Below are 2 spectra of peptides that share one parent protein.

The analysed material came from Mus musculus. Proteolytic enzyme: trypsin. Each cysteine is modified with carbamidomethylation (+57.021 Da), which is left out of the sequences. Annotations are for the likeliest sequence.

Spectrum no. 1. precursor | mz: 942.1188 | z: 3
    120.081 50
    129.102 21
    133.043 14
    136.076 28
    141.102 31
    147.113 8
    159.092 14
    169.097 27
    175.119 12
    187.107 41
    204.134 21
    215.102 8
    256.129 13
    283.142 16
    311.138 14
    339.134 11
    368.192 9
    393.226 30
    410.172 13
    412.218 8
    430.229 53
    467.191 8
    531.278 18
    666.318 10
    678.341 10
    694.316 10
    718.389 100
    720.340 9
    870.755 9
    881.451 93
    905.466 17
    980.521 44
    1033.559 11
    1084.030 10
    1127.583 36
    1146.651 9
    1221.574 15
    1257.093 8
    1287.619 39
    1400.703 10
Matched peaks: y1 = 147.113; y2 = 204.134; y4 = 430.229; y5 = 531.278; y6 = 678.341; y8 = 905.466; y9 = 1033.559; y10 = 1146.651; y17(2+) = 1084.030; y20(2+) = 1221.574; y21(2+) = 1257.093; y22(3+) = 870.755; b2 = 215.102; y1-H2O = 129.102; y4-H2O = 412.218; a2 = 187.107; PAS internal = 256.129; imm. F = 120.081; imm. Y = 136.076; imm. W = 159.092
Best hit: DVPASGMYFMTYEWLKNLFTPEGK
Assignment confidence: very strong

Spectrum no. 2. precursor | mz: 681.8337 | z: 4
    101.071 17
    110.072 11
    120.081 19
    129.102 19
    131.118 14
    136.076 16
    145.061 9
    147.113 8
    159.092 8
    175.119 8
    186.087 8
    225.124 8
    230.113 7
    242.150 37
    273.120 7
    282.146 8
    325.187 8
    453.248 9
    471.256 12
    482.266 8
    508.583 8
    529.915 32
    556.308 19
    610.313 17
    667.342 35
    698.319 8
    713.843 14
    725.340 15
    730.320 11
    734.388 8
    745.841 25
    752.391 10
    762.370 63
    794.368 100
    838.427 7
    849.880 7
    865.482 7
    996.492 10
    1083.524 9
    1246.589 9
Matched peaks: y1 = 147.113; y4 = 610.313; y5 = 725.340; y6 = 838.427; y8 = 996.492; y9 = 1083.524; y10 = 1246.589; y12(2+) = 745.841; y13(2+) = 794.368; y13(3+) = 529.915; b2 = 242.150; b4 = 471.256; b7 = 752.391; b8 = 865.482; y1-H2O = 129.102; y12-CH4SO(2+) = 713.843; y13-CH4SO(2+) = 762.370; y14-NH3(2+) = 849.880; b2-NH3 = 225.124; b3-H2O = 325.187; b4-H2O = 453.248; b7-H2O = 734.388; SG internal = 145.061; GQ internal = 186.087; QT internal = 230.113; SGQ internal = 273.120; PPS internal = 282.146; imm. Q = 101.071; imm. F = 120.081; imm. Y = 136.076
Best hit: LQTQPPSLSGQPPM[Oxidation]YSGTLDCFRK
Assignment confidence: very strong

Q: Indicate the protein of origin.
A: Mitochondrial carnitine/acylcarnitine carrier protein (Slc25a20, Q9Z2Z6).

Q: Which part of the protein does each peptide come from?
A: LQTQPPSLSGQPPMYSGTLDCFRK (38-61), DVPASGMYFMTYEWLKNLFTPEGK (179-202).

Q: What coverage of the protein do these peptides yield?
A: The protein has 301 residues and they cover 48 of them (16%).